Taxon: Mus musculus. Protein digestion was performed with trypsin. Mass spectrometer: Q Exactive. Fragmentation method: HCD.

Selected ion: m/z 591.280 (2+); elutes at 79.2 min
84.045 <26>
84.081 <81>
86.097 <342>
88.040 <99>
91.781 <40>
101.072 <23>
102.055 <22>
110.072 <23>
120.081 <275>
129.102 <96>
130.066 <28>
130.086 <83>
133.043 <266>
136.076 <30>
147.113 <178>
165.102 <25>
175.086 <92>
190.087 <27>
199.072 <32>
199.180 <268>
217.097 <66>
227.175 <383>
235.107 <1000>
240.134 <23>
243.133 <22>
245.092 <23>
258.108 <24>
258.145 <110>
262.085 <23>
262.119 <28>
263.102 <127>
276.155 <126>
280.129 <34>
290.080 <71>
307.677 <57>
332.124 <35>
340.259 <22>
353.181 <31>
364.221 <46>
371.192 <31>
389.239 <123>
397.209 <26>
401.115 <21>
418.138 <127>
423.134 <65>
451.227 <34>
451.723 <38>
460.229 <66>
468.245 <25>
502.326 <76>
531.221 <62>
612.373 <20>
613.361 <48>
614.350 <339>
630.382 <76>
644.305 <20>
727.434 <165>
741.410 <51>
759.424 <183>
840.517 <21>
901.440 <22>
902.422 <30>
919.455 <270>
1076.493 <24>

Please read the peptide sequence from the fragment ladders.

The 2+ precursor at m/z 591.280 corresponds to a neutral mass of 1180.545 Da.

y series (read from the C-terminus; start 19.018, water plus a proton):
y1 147.113: +128.095 = K
y2 276.155: +129.042 = E
y3 389.239: +113.084 = L/I
y4 502.326: +113.087 = L/I
y5 630.382: +128.056 = Q
y6 759.424: +129.042 = E
y7 919.455: +160.031 = C(+57.02)
Last y -> MH+ (whole peptide): 262.10 = a gap, perhaps D + F, or M + M

b series (read from the N-terminus; start 1.007, a proton):
b2 263.102: +262.095 = a gap, perhaps D + F, or M + M
b3 423.134: +160.032 = C(+57.02)

Reading, N- to C-terminus: <262.095>C[+57.0215]EQLLEK (unresolved stretches are given as masses). L is written for L/I.

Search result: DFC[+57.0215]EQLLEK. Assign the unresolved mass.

262.095: DF, 262.095 by calculation
The whole peptide comes to 1180.543 Da, against 1180.545 measured.

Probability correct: 0.99
Labelled peaks: 235.107 (a(2)); 227.175 (int LL); 86.097 (immonium L/I); 120.081 (immonium F); 919.455 (y(7)); 199.180 (int LL-CO); 133.043 (immonium C(cam)); 759.424 (y(6)); 147.113 (y(1)); 263.102 (b(2)); 418.138 (int C[+57.0215]EQ); 276.155 (y(2)); 389.239 (y(3)); 258.145 (y(2)-H2O); 88.040 (a(1)); 129.102 (y(1)-H2O); 130.086 (y(1)-NH3); 84.081 (immonium K-NH3); 502.326 (y(4)); 630.382 (y(5)); 290.080 (int C[+57.0215]E); 460.229 (y(7)(2+)); 423.134 (b(3)); 531.221 (int C[+57.0215]EQL); 741.410 (y(6)-H2O); 613.361 (y(5)-NH3); 451.227 (y(7)-H2O(2+)); 371.192 (int EQL); 353.181 (int EQL-H2O); 902.422 (y(7)-NH3); 84.045 (immonium E-H2O); 258.108 (int EQ); 245.092 (b(2)-H2O); 101.072 (immonium Q); 262.085 (int C[+57.0215]E-CO); 901.440 (y(7)-H2O); 243.133 (int LE); 102.055 (immonium E); 612.373 (y(5)-H2O)